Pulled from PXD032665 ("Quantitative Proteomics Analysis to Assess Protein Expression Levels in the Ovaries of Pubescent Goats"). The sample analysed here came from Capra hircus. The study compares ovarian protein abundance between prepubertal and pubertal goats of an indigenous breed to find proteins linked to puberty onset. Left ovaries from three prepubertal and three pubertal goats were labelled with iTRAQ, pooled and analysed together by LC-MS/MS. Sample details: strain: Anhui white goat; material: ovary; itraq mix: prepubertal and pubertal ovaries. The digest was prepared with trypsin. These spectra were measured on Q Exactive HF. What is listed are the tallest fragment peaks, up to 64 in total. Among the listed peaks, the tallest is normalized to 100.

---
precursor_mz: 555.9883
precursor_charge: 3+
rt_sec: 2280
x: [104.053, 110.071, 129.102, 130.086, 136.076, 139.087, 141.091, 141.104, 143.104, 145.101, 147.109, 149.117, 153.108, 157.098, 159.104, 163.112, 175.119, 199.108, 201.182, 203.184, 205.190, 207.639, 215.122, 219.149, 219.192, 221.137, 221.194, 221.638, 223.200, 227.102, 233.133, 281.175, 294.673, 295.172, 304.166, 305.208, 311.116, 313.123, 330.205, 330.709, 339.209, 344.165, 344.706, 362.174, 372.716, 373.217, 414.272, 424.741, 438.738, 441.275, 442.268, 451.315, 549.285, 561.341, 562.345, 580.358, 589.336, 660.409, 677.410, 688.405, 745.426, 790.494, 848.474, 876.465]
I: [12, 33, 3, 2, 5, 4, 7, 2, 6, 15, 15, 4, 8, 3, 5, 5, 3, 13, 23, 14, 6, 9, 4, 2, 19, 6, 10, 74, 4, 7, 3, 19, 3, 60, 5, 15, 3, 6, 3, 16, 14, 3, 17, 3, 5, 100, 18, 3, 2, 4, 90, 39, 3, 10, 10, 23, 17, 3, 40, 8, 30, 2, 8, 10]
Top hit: [+304.2054]-HFVGMLPEK[+304.2054]
Conf.: very strong, 99%
Elemental formula: C63[13C]14H124N18[15N]2O18S
Explained intensity: 71%
Backbone bonds with an ion: 8 of 8
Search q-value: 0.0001
Measured neutral mass: 1664.943 Da
Stretches of unproven order: none
Matched peaks:
| m/z | ion |
|---|---|
| 104.053 | imm(M) |
| 110.071 | imm(H) |
| 129.102 | internal VG-CO |
| 157.098 | internal VG |
| 199.108 | internal PE-CO |
| 221.638 | b1²⁺ |
| 227.102 | internal PE |
| 295.172 | b2²⁺ |
| 304.166 | internal FVG |
| 330.205 | y3-H2O²⁺ |
| 339.209 | y3²⁺ |
| 344.706 | b3²⁺ |
| 373.217 | b4²⁺ |
| 414.272 | a1 |
| 438.738 | b5²⁺ |
| 442.268 | b1 |
| 451.315 | y1 |
| 561.341 | a2 |
| 562.345 | y2-H2O |
| 580.358 | y2 |
| 589.336 | b2 |
| 660.409 | a3 |
| 677.410 | y3 |
| 688.405 | b3 |
| 745.426 | b4 |
| 790.494 | y4 |
| 848.474 | a5 |
| 876.465 | b5 |